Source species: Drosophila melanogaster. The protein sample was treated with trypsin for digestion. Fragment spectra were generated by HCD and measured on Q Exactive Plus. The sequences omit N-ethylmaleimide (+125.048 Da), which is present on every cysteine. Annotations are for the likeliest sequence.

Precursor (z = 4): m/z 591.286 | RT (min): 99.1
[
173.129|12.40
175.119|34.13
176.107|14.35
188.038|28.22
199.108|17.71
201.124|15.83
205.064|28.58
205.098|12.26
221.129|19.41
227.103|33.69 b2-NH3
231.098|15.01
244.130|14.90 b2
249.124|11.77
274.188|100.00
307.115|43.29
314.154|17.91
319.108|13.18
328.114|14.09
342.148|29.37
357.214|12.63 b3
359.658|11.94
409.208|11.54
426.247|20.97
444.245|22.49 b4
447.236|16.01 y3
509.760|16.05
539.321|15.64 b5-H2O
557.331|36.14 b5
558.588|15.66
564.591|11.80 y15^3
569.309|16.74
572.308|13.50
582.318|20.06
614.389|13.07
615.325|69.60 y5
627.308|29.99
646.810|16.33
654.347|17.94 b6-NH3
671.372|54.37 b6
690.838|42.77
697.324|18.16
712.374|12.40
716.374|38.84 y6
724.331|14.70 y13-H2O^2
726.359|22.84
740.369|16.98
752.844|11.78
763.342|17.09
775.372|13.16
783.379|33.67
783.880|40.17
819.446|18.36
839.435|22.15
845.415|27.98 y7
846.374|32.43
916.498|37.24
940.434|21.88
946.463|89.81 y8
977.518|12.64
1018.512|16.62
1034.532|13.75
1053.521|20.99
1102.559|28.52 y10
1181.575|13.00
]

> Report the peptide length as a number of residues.
The peptide has 21 residues.

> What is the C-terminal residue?
K, that is, lysine.

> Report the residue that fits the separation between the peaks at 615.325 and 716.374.
Taking the difference yields 101.049, in agreement with threonine (T), residue mass 101.048.

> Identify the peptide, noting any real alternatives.
DKLSINPEESM(ox)GVTETPAHYK (0.99)

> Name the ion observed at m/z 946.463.
m/z 946.463 is assigned as y8, that is, the last 8 residues (TETPAHYK), charge 1+.

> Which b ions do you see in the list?
b2, b3, b4, b5 and b6.